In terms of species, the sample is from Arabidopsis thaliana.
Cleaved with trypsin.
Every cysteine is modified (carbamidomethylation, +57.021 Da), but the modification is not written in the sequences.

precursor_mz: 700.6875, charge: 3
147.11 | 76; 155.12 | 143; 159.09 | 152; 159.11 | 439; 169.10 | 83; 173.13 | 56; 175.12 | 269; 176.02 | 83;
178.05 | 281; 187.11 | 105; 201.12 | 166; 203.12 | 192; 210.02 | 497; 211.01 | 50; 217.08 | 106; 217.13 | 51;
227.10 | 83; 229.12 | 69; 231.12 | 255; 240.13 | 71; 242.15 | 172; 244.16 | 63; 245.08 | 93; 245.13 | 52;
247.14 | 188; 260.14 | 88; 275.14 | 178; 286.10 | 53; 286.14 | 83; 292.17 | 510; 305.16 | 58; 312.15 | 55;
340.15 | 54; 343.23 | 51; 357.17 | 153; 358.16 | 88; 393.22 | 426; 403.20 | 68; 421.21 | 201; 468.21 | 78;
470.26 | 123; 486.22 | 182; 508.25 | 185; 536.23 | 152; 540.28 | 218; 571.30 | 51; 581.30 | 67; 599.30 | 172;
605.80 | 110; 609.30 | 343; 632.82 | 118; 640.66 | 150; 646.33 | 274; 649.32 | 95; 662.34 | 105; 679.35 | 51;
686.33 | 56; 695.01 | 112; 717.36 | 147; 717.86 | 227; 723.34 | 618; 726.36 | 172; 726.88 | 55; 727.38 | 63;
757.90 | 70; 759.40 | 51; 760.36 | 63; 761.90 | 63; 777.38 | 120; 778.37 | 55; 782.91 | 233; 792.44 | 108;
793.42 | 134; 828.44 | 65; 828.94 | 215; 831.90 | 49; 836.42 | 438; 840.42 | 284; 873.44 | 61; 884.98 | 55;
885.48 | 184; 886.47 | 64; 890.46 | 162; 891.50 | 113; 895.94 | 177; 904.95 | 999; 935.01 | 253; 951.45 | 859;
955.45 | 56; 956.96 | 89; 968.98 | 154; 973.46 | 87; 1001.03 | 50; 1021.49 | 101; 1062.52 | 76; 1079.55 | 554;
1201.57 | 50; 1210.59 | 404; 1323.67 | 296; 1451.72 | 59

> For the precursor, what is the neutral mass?
A neutral mass of 2099.041 Da follows from (m/z − 1.00728) × 3.

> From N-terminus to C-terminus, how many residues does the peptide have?
17 residues.

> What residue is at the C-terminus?
Arginine, i.e. R.

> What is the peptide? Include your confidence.
YKEDIQLMKDLNTDAFR - high

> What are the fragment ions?
ion	m/z
y1+	175.12
y3+	393.22
y4+	508.25
y5+	609.30
y6+	723.34
y7+	836.42
y8+	951.45
y9+	1079.55
y9++	540.28
y10+	1210.59
y10++	605.80
y11+	1323.67
y11++	662.34
y12+	1451.72
y12++	726.36
y13++	782.91
y14++	840.42
y15++	904.95
y16++	968.98
y16+++	646.33
b2+	292.17
b3+	421.21
b4+	536.23
b5+	649.32
b6+	777.38
b7+	890.46
b8+	1021.49
b10++	632.82
y2-NH3+	305.16
y9-NH3+	1062.52
y12-H2O++	717.36
y12-NH3++	717.86
y14-NH3++	831.90
y15-H2O++	895.94
b2-NH3+	275.14
b3-H2O+	403.20
b6-NH3+	760.36
b7-NH3+	873.44
p-NH3+++	695.01
int. DI-CO	201.12
int. TD	217.08
int. DI	229.12
int. IQ	242.15
int. ED	245.08
int. MK	260.14
int. EDI-H2O	340.15
int. DIQ	357.17
int. EDI	358.16
int. DIQL	470.26
int. EDIQ	486.22